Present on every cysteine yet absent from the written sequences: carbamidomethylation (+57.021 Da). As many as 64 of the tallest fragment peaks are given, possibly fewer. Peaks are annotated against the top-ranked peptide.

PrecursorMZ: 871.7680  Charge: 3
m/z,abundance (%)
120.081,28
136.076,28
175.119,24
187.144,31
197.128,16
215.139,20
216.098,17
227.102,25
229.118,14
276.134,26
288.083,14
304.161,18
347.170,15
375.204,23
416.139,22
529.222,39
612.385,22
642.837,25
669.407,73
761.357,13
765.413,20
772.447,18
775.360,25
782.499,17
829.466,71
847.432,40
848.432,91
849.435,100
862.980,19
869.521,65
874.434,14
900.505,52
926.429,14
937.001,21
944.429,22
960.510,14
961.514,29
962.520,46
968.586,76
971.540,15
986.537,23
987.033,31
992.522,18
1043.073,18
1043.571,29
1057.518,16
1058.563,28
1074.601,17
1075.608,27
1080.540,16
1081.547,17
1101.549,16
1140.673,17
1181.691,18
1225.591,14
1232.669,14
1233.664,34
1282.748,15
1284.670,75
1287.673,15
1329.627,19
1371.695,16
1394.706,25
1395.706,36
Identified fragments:
175.119,y1
216.098,b2
642.837,y13^2
772.447,y7
829.466,y8
900.505,y9
926.429,b10-H2O
944.429,b10
971.540,y10
1057.518,b11
1058.563,y11
1284.670,y13
1329.627,b14
1371.695,y14
First choice: QSGTADSPSILNASPESAAGGGLAWLR
Reliability: probable
PTMs: none; Molecular formula: C111H177N33O40; Precursor mass error: -0.3 ppm; Bond coverage: 11 of 26; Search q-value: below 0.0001; Observed mass: 2612.282 Da
Probably co-isolated: DIMTTNVVSIGPAVGIR [z=2] - b2 229.118, y6 612.385, y7 669.407, b7 775.360, y9 869.521, b8 874.434, y10 968.586, y12 1181.691, y13 1282.748

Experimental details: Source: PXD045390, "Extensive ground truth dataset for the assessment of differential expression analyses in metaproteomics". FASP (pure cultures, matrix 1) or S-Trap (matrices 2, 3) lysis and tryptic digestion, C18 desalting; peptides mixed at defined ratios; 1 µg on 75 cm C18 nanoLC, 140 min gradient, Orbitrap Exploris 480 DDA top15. Protease for the digest: trypsin. Instrument and fragmentation method: Orbitrap Exploris 480, HCD.